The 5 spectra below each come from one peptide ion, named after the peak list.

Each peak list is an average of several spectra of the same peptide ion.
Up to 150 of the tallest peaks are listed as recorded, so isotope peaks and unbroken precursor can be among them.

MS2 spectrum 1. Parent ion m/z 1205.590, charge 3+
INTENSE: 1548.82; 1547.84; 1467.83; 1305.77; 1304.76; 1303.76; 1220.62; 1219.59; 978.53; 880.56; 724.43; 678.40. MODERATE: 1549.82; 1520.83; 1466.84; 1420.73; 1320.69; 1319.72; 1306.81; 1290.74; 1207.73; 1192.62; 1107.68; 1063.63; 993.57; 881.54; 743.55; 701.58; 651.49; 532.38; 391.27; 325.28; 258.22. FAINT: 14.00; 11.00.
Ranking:
1) NYREDWNLQVTQPVAGNYYPVNLGVYVADEK (prob. 0.90)
Annotation:
ion	m/z
y2-18	258.22
y3	391.27
b5	678.40
b11-18^2	701.58
y6	724.43
y8	880.56
y8 13C	881.54
b7	978.53
y9	993.57
a8	1063.63
y10	1107.68
b9	1219.59
b9 13C	1220.62
a10	1290.74
y12	1303.76
y12 13C	1304.76
y13	1466.84
y13 13C	1467.83
b12	1547.84
b12 13C	1548.82

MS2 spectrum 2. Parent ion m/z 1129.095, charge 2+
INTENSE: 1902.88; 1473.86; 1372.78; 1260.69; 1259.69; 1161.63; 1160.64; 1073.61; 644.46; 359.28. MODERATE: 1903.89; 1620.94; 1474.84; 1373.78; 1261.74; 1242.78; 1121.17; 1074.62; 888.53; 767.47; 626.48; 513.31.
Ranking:
1) QLLPANFTLVSGQEDAVDLAR (prob. 0.99)
Annotation:
ion	m/z
y3	359.28
y6-18	626.48
y6	644.46
b7-17	767.47
y8	888.53
y10	1073.61
y10 13C	1074.62
y11	1160.64
y11 13C	1161.63
y12-17	1242.78
y12	1259.69
y12 13C	1260.69
y13	1372.78
y13 13C	1373.78
y14	1473.86
y14 13C	1474.84
y15	1620.94
y18	1902.88
y18 13C	1903.89

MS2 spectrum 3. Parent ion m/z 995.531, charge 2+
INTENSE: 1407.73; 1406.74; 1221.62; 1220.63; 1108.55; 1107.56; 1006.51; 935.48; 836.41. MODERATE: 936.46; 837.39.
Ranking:
1) LLNDQWLTAVLWSGFAR (prob. 0.90)
Annotation:
ion	m/z
y7	836.41
y7 13C	837.39
y8	935.48
y8 13C	936.46
y9	1006.51
y10	1107.56
y10 13C	1108.55
y11	1220.63
y11 13C	1221.62
y12	1406.74
y12 13C	1407.73

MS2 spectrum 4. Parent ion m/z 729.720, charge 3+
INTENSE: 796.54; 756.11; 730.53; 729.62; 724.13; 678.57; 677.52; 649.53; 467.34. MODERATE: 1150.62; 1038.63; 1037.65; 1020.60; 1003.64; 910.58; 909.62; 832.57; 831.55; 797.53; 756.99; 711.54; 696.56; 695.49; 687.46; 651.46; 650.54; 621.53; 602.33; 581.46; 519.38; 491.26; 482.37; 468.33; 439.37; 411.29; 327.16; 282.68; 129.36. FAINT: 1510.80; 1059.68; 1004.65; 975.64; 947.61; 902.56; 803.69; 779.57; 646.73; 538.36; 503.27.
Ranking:
1) NRPVPIPGN[Deamidated]GM[Oxidation]QLTNVAHVR (prob. 0.95)
Annotation:
ion	m/z
b5^2	282.68
y3	411.29
a4	439.37
b4	467.34
b4 13C	468.33
y4	482.37
y9^2	519.38
y5	581.46
y11^2	621.53
a6	649.53
b6	677.52
b6 13C	678.57
b13-18^2	687.46
y6	695.49
precursor-18^3	724.13
y14^2	756.11
y7-17	779.57
y7	796.54
y7 13C	797.53
b8	831.55
b8 13C	832.57
y8	909.62
a10	975.64
b10	1003.64
b10 13C	1004.65
y9-17	1020.60
y9	1037.65
y9 13C	1038.63
b11	1150.62
y14	1510.80

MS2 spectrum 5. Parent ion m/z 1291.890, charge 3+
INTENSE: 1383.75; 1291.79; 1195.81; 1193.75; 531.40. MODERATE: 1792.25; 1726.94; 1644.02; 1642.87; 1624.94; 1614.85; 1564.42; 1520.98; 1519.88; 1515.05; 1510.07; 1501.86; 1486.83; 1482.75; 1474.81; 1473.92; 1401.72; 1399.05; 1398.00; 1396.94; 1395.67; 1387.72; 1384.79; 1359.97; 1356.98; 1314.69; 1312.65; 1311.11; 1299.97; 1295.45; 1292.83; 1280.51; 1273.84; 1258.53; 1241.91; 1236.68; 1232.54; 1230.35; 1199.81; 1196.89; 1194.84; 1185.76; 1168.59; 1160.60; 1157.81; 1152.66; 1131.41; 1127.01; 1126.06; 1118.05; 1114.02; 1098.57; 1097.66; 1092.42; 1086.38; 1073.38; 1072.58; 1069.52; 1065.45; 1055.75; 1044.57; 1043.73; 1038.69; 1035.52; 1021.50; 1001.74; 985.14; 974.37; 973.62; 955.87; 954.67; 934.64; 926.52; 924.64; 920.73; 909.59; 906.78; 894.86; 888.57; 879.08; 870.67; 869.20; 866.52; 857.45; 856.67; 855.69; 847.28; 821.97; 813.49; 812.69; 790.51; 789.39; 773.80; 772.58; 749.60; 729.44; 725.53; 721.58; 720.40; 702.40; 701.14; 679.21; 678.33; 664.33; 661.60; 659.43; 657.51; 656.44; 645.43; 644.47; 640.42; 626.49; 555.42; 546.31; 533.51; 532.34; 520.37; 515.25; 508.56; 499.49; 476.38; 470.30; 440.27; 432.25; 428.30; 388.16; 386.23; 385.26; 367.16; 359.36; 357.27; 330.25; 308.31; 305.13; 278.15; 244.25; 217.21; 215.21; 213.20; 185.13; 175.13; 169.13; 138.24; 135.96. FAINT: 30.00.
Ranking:
1) RAEAPC[Carbamidomethyl]QIC[Carbamidomethyl]GDEVGVGFDGEPFVAC[Carbamidomethyl]NEC[Carbamidomethyl]AFPVC[Carbamidomethyl]R (prob. 0.99)
Annotation:
ion	m/z
y1	175.13
b3	357.27
b4	428.30
y4	531.40
y4 13C	532.34
y5	678.33
y6	749.60
b14^2	772.58
b7	813.49
b15^2	821.97
y7	909.59
b8	926.52
y8	1038.69
b9-17	1069.52
y9	1152.66
b11	1258.53
y10	1312.65
y11	1383.75
y11 13C	1384.79
b12	1387.72
y12	1482.75
b13	1486.83
b15-18	1624.94
b15	1642.87
b15 13C	1644.02
y14	1726.94

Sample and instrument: The sample originates from Zea mays. Fragmentation was done with HCD. MS2 resolution: low (0.5 m/z tolerance).